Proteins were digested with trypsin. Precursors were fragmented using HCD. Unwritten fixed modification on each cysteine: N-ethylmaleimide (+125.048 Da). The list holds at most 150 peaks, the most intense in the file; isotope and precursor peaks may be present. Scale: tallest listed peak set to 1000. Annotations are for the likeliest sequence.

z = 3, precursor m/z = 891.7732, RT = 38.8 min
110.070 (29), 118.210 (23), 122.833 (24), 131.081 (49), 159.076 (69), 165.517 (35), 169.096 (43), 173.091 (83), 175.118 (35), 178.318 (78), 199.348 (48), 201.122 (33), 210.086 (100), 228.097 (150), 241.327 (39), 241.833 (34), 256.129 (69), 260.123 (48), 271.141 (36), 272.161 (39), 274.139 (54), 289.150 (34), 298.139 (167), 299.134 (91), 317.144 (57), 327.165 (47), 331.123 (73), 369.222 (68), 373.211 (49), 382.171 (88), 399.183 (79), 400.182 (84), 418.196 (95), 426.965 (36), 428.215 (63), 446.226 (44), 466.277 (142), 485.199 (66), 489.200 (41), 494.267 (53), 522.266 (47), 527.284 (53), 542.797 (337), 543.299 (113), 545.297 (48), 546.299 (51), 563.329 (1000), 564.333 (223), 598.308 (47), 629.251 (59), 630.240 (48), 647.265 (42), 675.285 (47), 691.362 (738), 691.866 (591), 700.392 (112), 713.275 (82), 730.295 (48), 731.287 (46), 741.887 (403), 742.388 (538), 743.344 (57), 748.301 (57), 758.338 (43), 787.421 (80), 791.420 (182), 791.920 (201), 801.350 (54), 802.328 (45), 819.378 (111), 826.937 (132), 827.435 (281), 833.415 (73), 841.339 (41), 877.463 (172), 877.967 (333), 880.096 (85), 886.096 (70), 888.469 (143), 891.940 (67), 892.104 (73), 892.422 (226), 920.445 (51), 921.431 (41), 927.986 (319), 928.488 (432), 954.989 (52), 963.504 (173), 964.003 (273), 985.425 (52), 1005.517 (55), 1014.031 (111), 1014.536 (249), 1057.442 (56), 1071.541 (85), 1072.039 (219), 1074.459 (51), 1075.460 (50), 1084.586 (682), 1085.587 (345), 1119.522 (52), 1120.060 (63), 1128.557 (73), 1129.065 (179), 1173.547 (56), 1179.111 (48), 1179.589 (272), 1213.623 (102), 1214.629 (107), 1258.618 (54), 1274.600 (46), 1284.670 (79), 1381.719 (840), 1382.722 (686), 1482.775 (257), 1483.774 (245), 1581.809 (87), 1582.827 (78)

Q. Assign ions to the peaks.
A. {"175.12": "y1 +R", "369.22": "y3 +PP", "466.28": "y4 +P", "563.33": "y5 +P", "700.39": "y6 +H", "787.42": "y7 +S", "888.47": "y8 +T", "494.27": "y9(2+) +V", "1084.59": "y10 +P", "542.80": "y10(2+)", "1213.62": "y11 +E", "1284.67": "y12 +A", "1381.72": "y13 +P", "691.36": "y13(2+)", "1482.78": "y14 +T", "741.89": "y14(2+)", "1581.81": "y15 +V", "791.42": "y15(2+)", "826.94": "y16(2+) +A", "877.46": "y17(2+) +T", "927.99": "y18(2+) +T", "963.50": "y19(2+) +A", "1014.03": "y20(2+) +T", "1071.54": "y21(2+) +D", "1128.56": "y22(2+) +N", "159.08": "b2 +AS", "317.14": "b4 +SA", "418.20": "b5 +T", "647.27": "b7 +ND", "748.30": "b8 +T", "546.30": "y5-NH3", "598.31": "y11-H2O(2+)", "954.99": "y19-NH3(2+)", "1005.52": "y20-NH3(2+)", "1120.06": "y22-NH3(2+)", "228.10": "b3-H2O", "299.13": "b4-H2O", "400.18": "b5-H2O", "629.25": "b7-H2O", "630.24": "b7-NH3", "730.30": "b8-H2O", "731.29": "b8-NH3", "801.35": "b9-H2O", "802.33": "b9-NH3", "1074.46": "b12-H2O", "1173.55": "b13-H2O", "1274.60": "b14-H2O", "131.08": "a2", "289.15": "a4", "886.10": "precursor-NH3(3+)", "169.10": "int PA", "173.09": "int AT", "201.12": "int VT", "256.13": "int TAT-H2O", "260.12": "int SAT", "272.16": "int TAV", "274.14": "int TAT", "298.14": "int PAE", "331.12": "int TND", "399.18": "int TPAE", "522.27": "int PVTSH", "110.07": "Imm-H", "543.30": "y10(2+) isotope", "564.33": "y5 isotope", "691.87": "y13(2+) isotope", "742.39": "y14(2+) isotope", "791.92": "y15(2+) isotope", "877.97": "y17(2+) isotope", "928.49": "y18(2+) isotope", "964.00": "y19(2+) isotope", "1014.54": "y20(2+) isotope", "1075.46": "b12-H2O isotope", "1085.59": "y10 isotope", "1129.07": "y22(2+) isotope", "1214.63": "y11 isotope", "1382.72": "y13 isotope", "1483.77": "y14 isotope"}

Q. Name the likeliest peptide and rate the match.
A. ASSATNDTATTAVTPAEPVTSHPPPPR
Match confidence: firm, 99%

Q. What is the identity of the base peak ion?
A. m/z 563.329 represents y5, namely the last 5 residues (PPPPR), charge 1+.

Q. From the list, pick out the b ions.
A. b2, b4, b5, b7 and b8.

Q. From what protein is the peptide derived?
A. Phosducin domain-containing protein (FGENESH: predicted gene_3.556, A0A0K3C942, Rhodotorula toruloides), residues 379 to 405.